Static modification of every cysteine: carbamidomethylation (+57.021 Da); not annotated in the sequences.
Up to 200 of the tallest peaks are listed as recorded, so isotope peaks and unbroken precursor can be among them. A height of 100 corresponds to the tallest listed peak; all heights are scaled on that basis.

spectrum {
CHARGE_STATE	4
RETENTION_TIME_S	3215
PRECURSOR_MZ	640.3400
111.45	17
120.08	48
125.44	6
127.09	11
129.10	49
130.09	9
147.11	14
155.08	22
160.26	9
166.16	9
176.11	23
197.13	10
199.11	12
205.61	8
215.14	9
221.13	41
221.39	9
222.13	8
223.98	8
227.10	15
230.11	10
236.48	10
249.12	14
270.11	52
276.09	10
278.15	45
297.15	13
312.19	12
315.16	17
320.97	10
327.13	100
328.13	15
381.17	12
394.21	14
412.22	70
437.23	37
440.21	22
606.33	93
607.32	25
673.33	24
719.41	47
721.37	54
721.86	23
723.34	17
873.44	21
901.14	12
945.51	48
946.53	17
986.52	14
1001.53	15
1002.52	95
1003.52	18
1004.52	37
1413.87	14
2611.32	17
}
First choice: FTGGVQTVTLIPGDGIGPEISAAVMK
Chance of being right: 90%
Lower-ranked matches: none
Modified residues: none | Share of listed intensity explained: 66% | Cleavages seen: 8 of 25 | Protein match: Isocitrate dehydrogenase [NAD] subunit alpha, mitochondrial (IDH3A, P50213) | Protein positions: 27-52 | Stretches of unproven order: F1-T2, G3-I11, P12-I16, P18-E19, S21-V24
Fragment annotation: int(PGDG) = 327.13; y10 = 1002.52; y6 = 606.33; y15^2 = 721.37; int(PGD) = 270.11; y1-H2O = 129.10; immonium F = 120.08; y9 = 945.51; y7 = 719.41; y2 = 278.15; a2 = 221.13; b7-H2O = 673.33; int(PGDGI) = 440.21; int(PG) = 155.08; b9-H2O = 873.44; y10+i = 1003.52; int(TGGV) = 315.16; int(PE) = 227.10; int(PGDG)+i = 328.13; b2 = 249.12; y1 = 147.11; int(PE-CO) = 199.11; int(PG-CO) = 127.09; int(TL-H2O) = 197.13; int(QT) = 230.11; int(TL) = 215.14; y1-NH3 = 130.09; a2+i = 222.13

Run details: Biological source: Homo sapiens. Method used for fragmentation: HCD.